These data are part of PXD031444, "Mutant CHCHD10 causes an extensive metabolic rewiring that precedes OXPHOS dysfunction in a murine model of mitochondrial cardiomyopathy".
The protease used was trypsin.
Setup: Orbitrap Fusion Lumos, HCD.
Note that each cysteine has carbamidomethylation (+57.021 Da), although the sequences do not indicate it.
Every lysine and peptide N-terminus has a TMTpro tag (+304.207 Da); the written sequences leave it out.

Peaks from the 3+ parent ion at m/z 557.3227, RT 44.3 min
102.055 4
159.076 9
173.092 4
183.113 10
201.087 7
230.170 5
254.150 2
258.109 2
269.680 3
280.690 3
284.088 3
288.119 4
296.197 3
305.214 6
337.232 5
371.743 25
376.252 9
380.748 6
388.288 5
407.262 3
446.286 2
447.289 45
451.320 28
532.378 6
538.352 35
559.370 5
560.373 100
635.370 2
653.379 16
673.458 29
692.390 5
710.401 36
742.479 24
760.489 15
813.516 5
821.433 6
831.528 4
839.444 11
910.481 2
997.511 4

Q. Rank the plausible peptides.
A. AAIISAEGDSK, 0.90

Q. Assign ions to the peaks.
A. immonium E (102.055); int(SA) (159.076); int(AE-CO) (173.092); int(AE) (201.087); int(AEG) (258.109); y2²⁺ (269.680); int(SAE) (288.119); cleaved tag (305.214); b1 (376.252); b2 (447.289); y1 (451.320); a3 (532.378); y2 (538.352); b3 (560.373); y3-H2O (635.370); y3 (653.379); b4 (673.458); y4-H2O (692.390); y4 (710.401); b5-H2O (742.479); b5 (760.489); b6-H2O (813.516); y5-H2O (821.433); b6 (831.528); y5 (839.444); y6 (910.481); y7 (997.511)

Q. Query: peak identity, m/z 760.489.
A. The peak at m/z 760.489 is b5: the first 5 residues (AAIIS), charge 1+.

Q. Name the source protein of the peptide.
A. Prohibitin 1 (Phb1, P67778), residues 209 to 219.

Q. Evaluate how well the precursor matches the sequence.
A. Theoretical m/z 557.3254; mass error -4.8 ppm.